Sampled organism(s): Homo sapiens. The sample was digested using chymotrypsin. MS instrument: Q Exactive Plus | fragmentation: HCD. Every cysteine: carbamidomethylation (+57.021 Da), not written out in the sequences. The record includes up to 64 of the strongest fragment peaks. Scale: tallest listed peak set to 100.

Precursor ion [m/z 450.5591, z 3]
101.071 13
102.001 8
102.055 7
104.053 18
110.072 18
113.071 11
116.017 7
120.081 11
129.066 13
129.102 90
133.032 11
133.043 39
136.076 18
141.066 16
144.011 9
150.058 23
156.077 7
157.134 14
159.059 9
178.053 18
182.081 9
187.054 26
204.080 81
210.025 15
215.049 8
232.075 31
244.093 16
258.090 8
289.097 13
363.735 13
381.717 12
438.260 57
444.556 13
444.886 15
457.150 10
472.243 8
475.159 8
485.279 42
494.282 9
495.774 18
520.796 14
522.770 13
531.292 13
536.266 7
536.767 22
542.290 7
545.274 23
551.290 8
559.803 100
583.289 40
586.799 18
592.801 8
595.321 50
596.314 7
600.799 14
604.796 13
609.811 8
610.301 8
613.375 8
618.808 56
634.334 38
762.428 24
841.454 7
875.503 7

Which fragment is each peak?
150.058 y1 +M, 634.334 y5, 762.428 y6 +K, 381.717 y6++, 438.260 y7++ +L, 495.774 y8++ +D, 531.292 y9++ +A, 559.803 y10++ +G, 595.321 y11++ +A, 232.075 b2 +CA, 289.097 b3 +G, 475.159 b5 +AD, 536.767 b10++, 551.290 y10-NH3++, 457.150 b5-H2O, 133.043 a1, 204.080 a2, 444.556 prec-H2O+++, 444.886 prec-NH3+++, 101.071 int(AG-CO), 129.066 int(AG), 244.093 int(GAD), 102.055 imm. E, 104.053 imm. M

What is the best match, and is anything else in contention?
1. CAGADLKERAKM: very strong

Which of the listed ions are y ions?
y1, y5, y6, y7, y8, y9, y10 and y11.

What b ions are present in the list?
b2, b3, b5 and b10.

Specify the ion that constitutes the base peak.
m/z 559.803 is labelled y10++, which refers to the last 10 residues (GADLKERAKM), charge 2+.